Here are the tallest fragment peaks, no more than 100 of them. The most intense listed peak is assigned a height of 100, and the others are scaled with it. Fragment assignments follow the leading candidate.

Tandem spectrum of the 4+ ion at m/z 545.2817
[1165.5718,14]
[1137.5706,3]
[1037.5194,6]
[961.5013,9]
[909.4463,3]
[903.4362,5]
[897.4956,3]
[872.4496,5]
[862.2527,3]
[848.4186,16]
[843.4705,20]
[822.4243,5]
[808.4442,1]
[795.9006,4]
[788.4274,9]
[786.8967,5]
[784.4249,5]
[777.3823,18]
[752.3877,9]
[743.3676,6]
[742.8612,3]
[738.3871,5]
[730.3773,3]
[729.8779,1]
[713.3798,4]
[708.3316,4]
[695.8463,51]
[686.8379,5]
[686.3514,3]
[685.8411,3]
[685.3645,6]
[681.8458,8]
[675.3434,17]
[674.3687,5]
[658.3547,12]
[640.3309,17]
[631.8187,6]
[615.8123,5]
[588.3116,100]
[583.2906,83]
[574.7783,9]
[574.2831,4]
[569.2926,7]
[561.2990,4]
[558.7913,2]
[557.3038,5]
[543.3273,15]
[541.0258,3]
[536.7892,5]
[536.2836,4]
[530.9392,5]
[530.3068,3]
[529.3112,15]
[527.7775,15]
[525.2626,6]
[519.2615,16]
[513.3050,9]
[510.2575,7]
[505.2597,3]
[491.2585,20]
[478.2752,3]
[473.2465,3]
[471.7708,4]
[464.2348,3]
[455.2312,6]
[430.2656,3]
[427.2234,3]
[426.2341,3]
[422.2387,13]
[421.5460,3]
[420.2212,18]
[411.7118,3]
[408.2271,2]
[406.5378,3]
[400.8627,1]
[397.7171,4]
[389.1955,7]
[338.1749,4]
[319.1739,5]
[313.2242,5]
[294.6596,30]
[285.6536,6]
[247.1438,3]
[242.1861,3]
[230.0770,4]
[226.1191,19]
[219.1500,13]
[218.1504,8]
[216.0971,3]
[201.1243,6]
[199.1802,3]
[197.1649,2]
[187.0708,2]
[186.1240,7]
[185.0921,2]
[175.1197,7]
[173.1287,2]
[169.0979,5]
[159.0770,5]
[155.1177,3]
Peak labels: 588.3116: y(6), 583.2906: b(10)²⁺, 695.8463: b(12)²⁺, 294.6596: y(6)²⁺, 491.2585: y(5), 226.1191: int. QP, 420.2212: y(4), 675.3434: y(7), 519.2615: b(9)²⁺, 529.3112: a(5), 1165.5718: b(10), 574.7783: b(10)-NH3²⁺, 788.4274: y(8), 752.3877: b(13)²⁺, 175.1197: y(1), 510.2575: b(9)-H2O²⁺, 389.1955: b(10)³⁺, 631.8187: b(11)²⁺, 1037.5194: b(9), 285.6536: y(6)-H2O²⁺, 201.1243: int. LS, 455.2312: b(8)²⁺, 685.3645: b(6), 822.4243: b(7), 319.1739: y(3), 159.0770: b(2), 557.3038: b(5), 530.9392: b(14)³⁺, 786.8967: b(14)-H2O²⁺, 169.0979: int. PA, 686.8379: b(12)-H2O²⁺, 338.1749: y(7)²⁺, 574.2831: b(10)-H2O²⁺, 795.9006: b(14)²⁺, 426.2341: int. PQLS, 541.0258: parent-NH3⁴⁺, 473.2465: y(5)-H2O, 411.7118: b(7)²⁺, 216.0971: int. SQ, 464.2348: b(12)³⁺, 421.5460: b(11)³⁺, 173.1287: int. LS-CO, 185.0921: int. SP
Best match: SARLEQHSQQPQLSPATSGR (0.99)
Explained intensity: 62%
Cleavages seen: 15 of 19
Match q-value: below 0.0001
Protein: Torsin-1A-interacting protein 1 (Tor1aip1, Q921T2)
Position in protein: 127-146
Stretches of unproven order: S1-A2, R3-E5, S18-G19
Apparently also in the isolation window: KLAPSLM[Oxidation]DAK [z=2] - 218.1504: y(2), 242.1861: b(2), 313.2242: b(3), 777.3823: y(7), 848.4186: y(8), 961.5013: y(9)

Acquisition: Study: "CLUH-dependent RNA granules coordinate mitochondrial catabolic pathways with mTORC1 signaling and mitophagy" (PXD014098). Sample source (organism): Mus musculus. Experimental condition: material: primary hepatocytes; genotype: liver-specific Cluh knockout. Enzyme used for proteolysis: trypsin. Spectra from Q Exactive, fragmentation method HCD.